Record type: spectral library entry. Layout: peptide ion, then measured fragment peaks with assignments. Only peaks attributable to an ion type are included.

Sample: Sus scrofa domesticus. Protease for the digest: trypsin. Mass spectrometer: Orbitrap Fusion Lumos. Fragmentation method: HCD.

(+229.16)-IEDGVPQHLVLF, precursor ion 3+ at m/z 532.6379
110.071 [404] = imm. H
120.081 [483] = imm. F
166.086 [288] = y1
223.155 [84] = internal HL-CO
226.118 [170] = internal PQ
230.170 [285] = intact tag
251.150 [138] = internal HL
279.170 [84] = y2
315.259 [126] = a1
343.254 [133] = b1
350.218 [65] = internal HLV
363.177 [291] = internal PQH
444.302 [42] = a2
472.297 [135] = b2
476.261 [190] = internal PQHL
553.296 [107] = b8²⁺
575.330 [135] = internal PQHLV
587.324 [687] = b3
644.345 [999] = b4
715.419 [294] = a5
743.413 [732] = b5
940.529 [82] = a7
968.524 [545] = b7
Probability: 99%

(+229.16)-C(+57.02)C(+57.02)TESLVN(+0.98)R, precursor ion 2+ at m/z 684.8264
158.092 [123] = y1-NH3
175.119 [999] = y1
230.170 [805] = intact tag
273.119 [148] = y2-NH3
362.206 [120] = a1
390.201 [129] = b1
550.231 [94] = b2
589.330 [150] = y5
651.279 [93] = b3
752.326 [93] = a4
780.321 [270] = b4
839.357 [93] = a5
849.342 [160] = b5-H2O
867.353 [473] = b5
952.442 [86] = a6
962.426 [92] = b6-H2O
979.451 [109] = y8
980.437 [184] = b6
Probability: 99%